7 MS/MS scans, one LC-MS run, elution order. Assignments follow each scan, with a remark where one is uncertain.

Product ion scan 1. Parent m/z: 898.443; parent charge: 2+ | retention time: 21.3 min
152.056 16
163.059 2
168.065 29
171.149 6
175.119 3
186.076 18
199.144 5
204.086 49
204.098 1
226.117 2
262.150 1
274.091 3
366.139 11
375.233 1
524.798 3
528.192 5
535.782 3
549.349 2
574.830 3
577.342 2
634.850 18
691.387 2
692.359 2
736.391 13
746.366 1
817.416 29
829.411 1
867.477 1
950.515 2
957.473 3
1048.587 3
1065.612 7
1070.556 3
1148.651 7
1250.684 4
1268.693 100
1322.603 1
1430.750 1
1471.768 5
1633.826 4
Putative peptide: VVLGAHN[Glycan:HexNAc2Hex2]LSR, 90%
Explained peaks:
ox HexNAc-2H2O	168.07
a2	171.15
y1	175.12
ox HexNAc-H2O	186.08
b2	199.14
ox HexNAc	204.09
y2	262.15
ox HexHexNAc	366.14
y3	375.23
ox Hex2HexNAc	528.19
a6	549.35
b6	577.34
Y1 2+	634.85
b7	691.39
y7-H2O	736.39
Y3 2+	817.42
y8	867.48
Y0	1065.61
Y1	1268.69
Y2	1471.77
Y3	1633.83

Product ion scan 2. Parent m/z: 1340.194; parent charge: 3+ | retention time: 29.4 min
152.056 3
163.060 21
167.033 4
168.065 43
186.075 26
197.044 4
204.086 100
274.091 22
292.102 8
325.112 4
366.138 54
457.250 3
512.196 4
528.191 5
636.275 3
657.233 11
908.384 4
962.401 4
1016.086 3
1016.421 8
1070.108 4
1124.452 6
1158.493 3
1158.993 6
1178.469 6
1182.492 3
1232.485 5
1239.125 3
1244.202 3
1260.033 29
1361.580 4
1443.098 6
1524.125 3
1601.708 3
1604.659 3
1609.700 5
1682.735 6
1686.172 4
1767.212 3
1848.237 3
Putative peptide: none found

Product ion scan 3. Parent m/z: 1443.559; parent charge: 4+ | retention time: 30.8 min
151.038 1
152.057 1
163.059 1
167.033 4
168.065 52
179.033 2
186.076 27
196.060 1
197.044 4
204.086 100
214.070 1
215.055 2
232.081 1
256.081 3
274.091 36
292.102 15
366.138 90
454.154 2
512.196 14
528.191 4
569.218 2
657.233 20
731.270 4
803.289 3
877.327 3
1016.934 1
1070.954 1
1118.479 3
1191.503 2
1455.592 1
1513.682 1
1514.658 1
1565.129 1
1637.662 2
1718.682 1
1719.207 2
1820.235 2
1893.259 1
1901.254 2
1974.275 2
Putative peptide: unknown

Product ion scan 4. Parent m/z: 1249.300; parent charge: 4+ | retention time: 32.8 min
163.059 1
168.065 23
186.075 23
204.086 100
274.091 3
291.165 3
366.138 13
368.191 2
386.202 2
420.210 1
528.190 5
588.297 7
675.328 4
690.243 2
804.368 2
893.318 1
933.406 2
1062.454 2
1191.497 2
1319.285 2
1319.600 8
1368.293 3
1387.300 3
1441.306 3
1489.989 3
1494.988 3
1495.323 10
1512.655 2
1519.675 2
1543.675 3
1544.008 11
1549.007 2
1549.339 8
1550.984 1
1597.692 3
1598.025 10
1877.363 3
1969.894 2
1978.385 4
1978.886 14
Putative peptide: LGNTISSLFGGGTTPDAKENGTDTVQEEEESPAEGSK carrying about 1241 Da of N-glycan of unsettled composition, 90%
Explained peaks:
ox HexNAc-2H2O	168.07
ox HexNAc-H2O	186.08
ox HexNAc	204.09
y3	291.17
ox HexHexNAc	366.14
b4-H2O	368.19
b4	386.20
y4	420.21
ox Hex2HexNAc	528.19
y6	588.30
y7	675.33
y8	804.37
y9	933.41
y10	1062.45
y11	1191.50
Y4 3+	1494.99
Y4 3+ 13C	1495.32
y14	1519.68
Y5 3+	1549.01
Y5 3+ 13C	1549.34
Y1 2+	1978.39
Y1 2+ 13C	1978.89

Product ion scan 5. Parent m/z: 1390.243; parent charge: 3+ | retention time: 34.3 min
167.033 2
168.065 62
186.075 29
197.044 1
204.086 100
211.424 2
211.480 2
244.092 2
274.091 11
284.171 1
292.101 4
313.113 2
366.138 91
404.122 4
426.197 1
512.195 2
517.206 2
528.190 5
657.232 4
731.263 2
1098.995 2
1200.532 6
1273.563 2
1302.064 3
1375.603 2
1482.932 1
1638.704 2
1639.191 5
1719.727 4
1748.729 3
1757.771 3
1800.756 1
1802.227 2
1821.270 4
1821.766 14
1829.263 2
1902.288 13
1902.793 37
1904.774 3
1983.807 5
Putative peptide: DQC[Carbamidomethyl]IVDDITYNVNDTFHK carrying about 1972 Da of N-glycan of unsettled composition, 90%
Explained peaks:
ox HexNAc-2H2O	168.07
ox HexNAc-H2O	186.08
ox HexNAc	204.09
b2	244.09
y2	284.17
ox HexHexNAc	366.14
b3	404.12
ox HexHexNAcFuc	512.20
b4	517.21
ox Hex2HexNAc	528.19
Y0 2+	1099.00
Y1 2+	1200.53
Y1+Fuc 2+	1273.56
Y2 2+	1302.06
b15-H2O	1748.73

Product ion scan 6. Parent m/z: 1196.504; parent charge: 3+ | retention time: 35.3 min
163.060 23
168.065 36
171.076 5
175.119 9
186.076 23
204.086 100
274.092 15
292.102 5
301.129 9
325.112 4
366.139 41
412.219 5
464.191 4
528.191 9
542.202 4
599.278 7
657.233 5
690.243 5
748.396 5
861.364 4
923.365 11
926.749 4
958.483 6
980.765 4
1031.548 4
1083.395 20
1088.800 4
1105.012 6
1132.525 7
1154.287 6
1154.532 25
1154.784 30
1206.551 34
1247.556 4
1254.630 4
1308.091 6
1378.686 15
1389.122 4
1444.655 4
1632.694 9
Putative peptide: YHYNGTLLDGTLFDSSYSR carrying about 1378 Da of N-glycan of unsettled composition, 90%
Explained peaks:
ox HexNAc-2H2O	168.07
y1	175.12
ox HexNAc-H2O	186.08
ox HexNAc	204.09
b2	301.13
ox HexHexNAc	366.14
b3	464.19
ox Hex2HexNAc	528.19
y5	599.28
y7	861.36
Y0 2+	1105.01
y10	1132.53
Y1 2+	1206.55
y11	1247.56
Y2 2+	1308.09
Y3 2+	1389.12

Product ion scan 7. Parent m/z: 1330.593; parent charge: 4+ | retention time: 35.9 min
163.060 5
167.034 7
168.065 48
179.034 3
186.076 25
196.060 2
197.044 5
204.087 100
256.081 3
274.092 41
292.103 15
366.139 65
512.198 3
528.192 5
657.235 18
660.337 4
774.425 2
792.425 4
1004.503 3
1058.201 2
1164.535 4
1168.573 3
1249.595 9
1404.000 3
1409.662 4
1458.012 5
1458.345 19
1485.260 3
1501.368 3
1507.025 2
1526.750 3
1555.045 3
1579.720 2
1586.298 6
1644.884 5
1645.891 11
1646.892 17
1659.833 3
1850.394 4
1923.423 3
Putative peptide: not identified

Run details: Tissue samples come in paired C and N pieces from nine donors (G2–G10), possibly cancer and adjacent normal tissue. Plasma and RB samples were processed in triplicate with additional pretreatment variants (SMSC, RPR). Enzymatic digestion was performed using trypsin. Peptide fragmentation: HCD.